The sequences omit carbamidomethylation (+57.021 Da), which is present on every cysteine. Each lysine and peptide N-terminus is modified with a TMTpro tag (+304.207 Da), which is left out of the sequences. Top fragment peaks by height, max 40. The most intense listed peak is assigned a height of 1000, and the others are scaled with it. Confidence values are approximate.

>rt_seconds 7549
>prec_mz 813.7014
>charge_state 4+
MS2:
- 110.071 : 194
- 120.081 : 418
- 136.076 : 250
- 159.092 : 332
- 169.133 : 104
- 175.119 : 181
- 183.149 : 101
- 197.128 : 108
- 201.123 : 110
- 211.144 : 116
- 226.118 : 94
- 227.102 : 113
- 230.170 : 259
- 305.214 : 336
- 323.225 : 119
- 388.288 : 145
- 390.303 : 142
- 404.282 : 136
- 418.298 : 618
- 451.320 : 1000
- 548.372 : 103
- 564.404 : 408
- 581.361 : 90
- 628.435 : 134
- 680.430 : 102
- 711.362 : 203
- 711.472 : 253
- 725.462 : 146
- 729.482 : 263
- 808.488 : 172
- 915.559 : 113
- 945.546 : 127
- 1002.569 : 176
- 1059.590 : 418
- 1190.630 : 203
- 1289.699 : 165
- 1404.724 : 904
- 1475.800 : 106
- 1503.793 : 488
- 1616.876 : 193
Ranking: {"YLVQHNMVDVLVTTAGGVEEDLIK": "98%"}
Molecular formula: C133[13C]14H241N31[15N]4O44S; Precursor mass error: -0.1 ppm; Explained intensity: 55%; Neutral mass: 3250.776 Da; Residues the ladder does not order: Y1-L2, V12-L22
Peaks accounted for: 451.320 -> y1, 1404.724 -> b9, 1503.793 -> b10, 1059.590 -> b6, 564.404 -> y2, 305.214 -> intact tag, 136.076 -> immonium Y, 1190.630 -> b7, 110.071 -> immonium H, 1616.876 -> b11, 808.488 -> b4, 1289.699 -> b8, 945.546 -> b5, 201.123 -> internal-VT, 1475.800 -> a10, 680.430 -> b3, 581.361 -> b2

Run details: This one is from Mus musculus. Sample details: material: chondrocytes; extract: total protein (unenriched); fraction: 08. Peptides were produced with trypsin as the protease. The spectra were recorded on Orbitrap Fusion Lumos.